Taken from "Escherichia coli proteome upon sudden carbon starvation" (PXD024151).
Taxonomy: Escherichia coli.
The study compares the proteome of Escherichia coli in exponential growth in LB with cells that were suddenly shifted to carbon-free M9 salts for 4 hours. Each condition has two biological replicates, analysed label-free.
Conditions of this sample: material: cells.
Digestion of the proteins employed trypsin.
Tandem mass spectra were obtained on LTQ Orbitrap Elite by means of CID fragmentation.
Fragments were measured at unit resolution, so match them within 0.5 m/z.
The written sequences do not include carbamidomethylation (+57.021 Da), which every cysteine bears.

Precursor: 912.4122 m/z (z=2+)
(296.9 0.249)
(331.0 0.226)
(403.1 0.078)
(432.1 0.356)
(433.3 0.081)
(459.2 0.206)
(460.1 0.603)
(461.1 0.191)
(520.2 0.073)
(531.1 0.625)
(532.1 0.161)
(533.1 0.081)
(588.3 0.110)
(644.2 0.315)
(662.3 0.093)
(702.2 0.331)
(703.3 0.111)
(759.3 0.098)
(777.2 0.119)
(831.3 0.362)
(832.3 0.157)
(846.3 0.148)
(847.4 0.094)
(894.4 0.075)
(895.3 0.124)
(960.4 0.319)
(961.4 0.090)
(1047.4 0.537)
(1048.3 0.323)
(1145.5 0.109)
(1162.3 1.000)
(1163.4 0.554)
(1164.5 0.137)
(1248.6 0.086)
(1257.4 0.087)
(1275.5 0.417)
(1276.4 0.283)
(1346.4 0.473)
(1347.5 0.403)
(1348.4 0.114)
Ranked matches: {"EQGYALDSEENEQGVR": "99%"}
Monoisotopic mass: 1822.7969 Da; Precursor mass error: +7.1 ppm; Explained intensity: 82%; Bond coverage: 10 of 15; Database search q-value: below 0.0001; Neutral mass: 1822.810 Da; Order not shown by the fragments: E1-Y4, G14-R16
Peak labels: 331.0 y3, 459.2 y4, 588.3 y5, 702.2 y6, 831.3 y7, 960.4 y8, 1047.4 y9, 1162.3 y10, 1275.5 y11, 1346.4 y12, 662.3 b6, 777.2 b7, 296.9 b3-H2O, 460.1 b4-H2O, 531.1 b5-H2O, 644.2 b6-H2O, 759.3 b7-H2O, 846.3 b8-H2O, 703.3 y6 M+1, 832.3 y7 M+1, 847.4 b8-H2O M+1, 961.4 y8 M+1, 1048.3 y9 M+1, 1163.4 y10 M+1, 1276.4 y11 M+1, 1347.5 y12 M+1